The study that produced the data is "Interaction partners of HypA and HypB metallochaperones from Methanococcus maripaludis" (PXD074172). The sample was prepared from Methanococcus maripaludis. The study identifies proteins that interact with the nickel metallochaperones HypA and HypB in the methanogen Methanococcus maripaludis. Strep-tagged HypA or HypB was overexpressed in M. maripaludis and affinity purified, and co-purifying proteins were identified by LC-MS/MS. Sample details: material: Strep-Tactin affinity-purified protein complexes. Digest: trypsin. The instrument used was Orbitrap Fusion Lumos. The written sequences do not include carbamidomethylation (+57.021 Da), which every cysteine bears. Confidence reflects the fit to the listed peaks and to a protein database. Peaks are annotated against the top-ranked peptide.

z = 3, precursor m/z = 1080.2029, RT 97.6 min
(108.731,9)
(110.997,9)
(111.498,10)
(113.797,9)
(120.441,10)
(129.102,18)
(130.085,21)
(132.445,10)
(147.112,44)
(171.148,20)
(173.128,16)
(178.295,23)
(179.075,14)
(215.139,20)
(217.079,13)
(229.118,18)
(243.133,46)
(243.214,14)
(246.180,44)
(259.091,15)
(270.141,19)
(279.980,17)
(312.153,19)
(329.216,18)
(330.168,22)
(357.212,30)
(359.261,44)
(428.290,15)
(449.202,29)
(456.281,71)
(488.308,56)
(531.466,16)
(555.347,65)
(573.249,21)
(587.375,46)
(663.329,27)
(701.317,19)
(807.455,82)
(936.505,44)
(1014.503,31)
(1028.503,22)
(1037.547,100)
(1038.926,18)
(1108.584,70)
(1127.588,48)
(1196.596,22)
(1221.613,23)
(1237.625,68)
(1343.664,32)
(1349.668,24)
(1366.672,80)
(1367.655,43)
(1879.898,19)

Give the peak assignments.
  147.112 y1
  246.180 y2
  359.261 y3
  488.308 y4
  587.375 y5
  807.455 y7
  936.505 y8
  1037.547 y9
  1108.584 y10
  1237.625 y11
  1366.672 y12
  456.281 b5
  555.347 b6
  1014.503 b10
  1127.588 b11
  1343.664 b13
  129.102 y1-18
  130.085 y1-17
  171.148 a2
  215.139 int. EL-28
  229.118 int. DI
  243.133 int. EL
  259.091 int. EE
  357.212 int. VSGL
  449.202 int. EGYV

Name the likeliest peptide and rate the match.
VVSGLVSQEDISELESSLEEATEGYVEIVK, probability 99%